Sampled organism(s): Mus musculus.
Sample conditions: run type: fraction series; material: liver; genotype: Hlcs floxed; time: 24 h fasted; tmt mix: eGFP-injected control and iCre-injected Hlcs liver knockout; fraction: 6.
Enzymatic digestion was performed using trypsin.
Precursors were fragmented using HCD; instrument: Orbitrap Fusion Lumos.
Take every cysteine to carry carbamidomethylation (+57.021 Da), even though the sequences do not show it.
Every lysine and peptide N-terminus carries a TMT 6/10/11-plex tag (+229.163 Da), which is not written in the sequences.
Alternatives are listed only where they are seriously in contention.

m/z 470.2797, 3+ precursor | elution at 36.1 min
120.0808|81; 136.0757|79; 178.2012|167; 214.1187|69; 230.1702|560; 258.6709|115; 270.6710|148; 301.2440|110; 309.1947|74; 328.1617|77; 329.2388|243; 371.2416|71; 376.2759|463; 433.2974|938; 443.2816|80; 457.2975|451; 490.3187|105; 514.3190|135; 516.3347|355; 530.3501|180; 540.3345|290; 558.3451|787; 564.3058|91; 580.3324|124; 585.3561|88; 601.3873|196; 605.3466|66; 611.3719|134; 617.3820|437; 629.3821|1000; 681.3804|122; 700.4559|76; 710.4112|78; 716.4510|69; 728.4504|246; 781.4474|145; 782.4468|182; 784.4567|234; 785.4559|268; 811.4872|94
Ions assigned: 376.2759: y1 | 433.2974: y2 | 580.3324: y3 | 681.3804: y4 | 329.2388: b1 | 457.2975: b2 | 558.3451: b3 | 629.3821: b4 | 728.4504: b5 | 516.3347: y3-CH4SO | 617.3820: y4-CH4SO | 716.4510: y5-CH4SO | 540.3345: b3-H2O | 611.3719: b4-H2O | 811.4872: b6-H2O | 301.2440: a1 | 530.3501: a3 | 601.3873: a4 | 700.4559: a5 | 230.1702: intact tag
Interpretation: VQTAVTM[Oxidation]GK [99%]
PTMs: oxidation on M7 | Calculated monoisotopic mass: 1407.8161 Da | Error: +0.8 ppm | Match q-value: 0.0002 | Precursor neutral mass: 1407.817 Da | Order not fixed by the main ion series: none